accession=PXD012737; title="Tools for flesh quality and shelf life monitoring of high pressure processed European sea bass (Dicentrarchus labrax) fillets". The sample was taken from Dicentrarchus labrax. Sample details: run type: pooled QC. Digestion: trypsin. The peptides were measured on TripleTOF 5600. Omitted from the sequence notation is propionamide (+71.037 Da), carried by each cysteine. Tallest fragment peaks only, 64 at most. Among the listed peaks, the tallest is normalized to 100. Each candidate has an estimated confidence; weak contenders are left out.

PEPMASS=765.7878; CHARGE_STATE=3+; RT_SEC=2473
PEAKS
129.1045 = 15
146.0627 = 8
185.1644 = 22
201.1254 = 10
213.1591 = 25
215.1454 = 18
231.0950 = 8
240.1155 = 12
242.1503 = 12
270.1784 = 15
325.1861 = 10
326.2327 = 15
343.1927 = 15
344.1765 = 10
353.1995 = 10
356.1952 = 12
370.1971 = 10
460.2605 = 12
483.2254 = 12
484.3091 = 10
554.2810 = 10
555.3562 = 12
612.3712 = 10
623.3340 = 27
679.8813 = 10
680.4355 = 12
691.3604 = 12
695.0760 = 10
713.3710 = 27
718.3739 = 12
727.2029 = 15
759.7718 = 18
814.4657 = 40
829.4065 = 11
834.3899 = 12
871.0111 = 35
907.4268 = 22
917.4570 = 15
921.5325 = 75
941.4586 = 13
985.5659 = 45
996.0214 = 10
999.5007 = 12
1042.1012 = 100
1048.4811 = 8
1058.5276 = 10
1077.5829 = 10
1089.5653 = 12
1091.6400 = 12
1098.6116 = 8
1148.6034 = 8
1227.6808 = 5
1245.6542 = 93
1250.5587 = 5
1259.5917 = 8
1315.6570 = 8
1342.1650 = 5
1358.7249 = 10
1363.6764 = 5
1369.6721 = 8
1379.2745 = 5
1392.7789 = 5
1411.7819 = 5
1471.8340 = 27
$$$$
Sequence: LVIQTIGVLIPLKDTSAVEGTK (99%)
Backbone bonds with an ion: 12 of 21
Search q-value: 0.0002
Protein: Titin (A0A8P4FY84)
Measured neutral mass: 2294.342 Da
Residues the ladder does not order: G7-V8, L12-K13, D14-T15, S16-K22
Annotation: 691.36: y7 | 907.43: y9 | 1148.60: y11 | 1245.65: y12 | 623.33: y12^2 | 679.88: y13^2 | 1471.83: y14 | 814.47: y16^2 | 871.01: y17^2 | 921.53: y18^2 | 985.57: y19^2 | 1042.10: y20^2 | 1091.64: y21^2 | 213.16: b2 | 555.36: b5 | 1227.68: y12-H2O | 185.16: a2 | 759.77: p-H2O^3 | 242.15: IQ internal | 270.18: IGV internal